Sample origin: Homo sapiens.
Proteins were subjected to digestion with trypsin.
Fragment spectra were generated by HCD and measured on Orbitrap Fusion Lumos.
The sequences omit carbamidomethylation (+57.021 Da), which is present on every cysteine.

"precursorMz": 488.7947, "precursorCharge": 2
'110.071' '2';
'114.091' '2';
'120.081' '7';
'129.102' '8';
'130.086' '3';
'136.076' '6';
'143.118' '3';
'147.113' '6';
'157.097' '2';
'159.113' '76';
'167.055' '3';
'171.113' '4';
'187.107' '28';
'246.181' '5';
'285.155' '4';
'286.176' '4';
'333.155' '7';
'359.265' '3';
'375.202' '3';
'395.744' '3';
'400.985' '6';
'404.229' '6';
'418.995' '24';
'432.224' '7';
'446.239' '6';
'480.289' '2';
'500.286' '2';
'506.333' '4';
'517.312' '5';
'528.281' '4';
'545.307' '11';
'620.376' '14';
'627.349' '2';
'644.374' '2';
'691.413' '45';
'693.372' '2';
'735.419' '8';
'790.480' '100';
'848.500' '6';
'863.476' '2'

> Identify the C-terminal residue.
Lysine [K].

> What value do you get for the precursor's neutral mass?
The value is 975.575 Da, the product of (m/z − 1.00728) and 2.

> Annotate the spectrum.
ion	m/z
imm F	120.081
y(1)-H2O	129.102
y(1)-NH3	130.086
int VA-CO	143.118
y(1)	147.113
a(2)	159.113
int VA	171.113
b(2)	187.107
y(2)	246.181
int VAN	285.155
b(3)	286.176
int ANF	333.155
y(3)	359.265
int NFI	375.202
y(7)²⁺	395.744
int VANF	432.224
int ANFI	446.239
y(4)	506.333
y(5)	620.376
y(6)	691.413
y(7)	790.480

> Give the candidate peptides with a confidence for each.
#1 SVVANFIVK (prob. 99%)